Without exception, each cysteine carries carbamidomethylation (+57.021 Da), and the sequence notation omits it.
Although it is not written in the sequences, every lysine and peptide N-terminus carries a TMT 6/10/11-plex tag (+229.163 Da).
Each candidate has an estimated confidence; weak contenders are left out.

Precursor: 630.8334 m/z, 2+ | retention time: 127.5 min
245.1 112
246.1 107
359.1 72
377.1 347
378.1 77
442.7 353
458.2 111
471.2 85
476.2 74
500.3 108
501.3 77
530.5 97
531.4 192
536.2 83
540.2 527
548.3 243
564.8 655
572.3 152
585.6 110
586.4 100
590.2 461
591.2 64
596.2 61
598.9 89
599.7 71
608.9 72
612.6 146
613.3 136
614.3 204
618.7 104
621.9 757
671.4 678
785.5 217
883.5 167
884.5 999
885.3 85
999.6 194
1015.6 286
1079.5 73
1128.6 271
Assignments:
245.1,y(2)-17
359.1,y(3)-18
377.1,y(3)
378.1,y(3)+i
458.2,y(4)-18
471.2,b(2)
476.2,y(4)
572.3,b(3)
590.2,y(5)
591.2,y(5)+i
621.9,p-18(2+)
671.4,b(4)
785.5,b(5)
884.5,b(6)
885.3,b(6)+i
999.6,b(7)
1128.6,b(8)
Candidate: LQTVNVDEN 99%
Modifications: only the fixed ones; Monoisotopic mass: 1259.6560 Da; Matched intensity: 54%; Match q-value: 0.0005; Cleavage: one end was not made by the enzyme; Order taken from the database: L1-Q2

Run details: The biological source of the sample is Rattus norvegicus. The sample: strain: Han Wistar (RjHan:WI); time: 12 weeks on diet; diet: CDAA and CSAA animals mixed in one TMT plex. The sample was digested using trypsin. Run on Orbitrap Fusion Lumos, fragmented with CID. Fragment masses are of low resolution, good to about 0.5 m/z.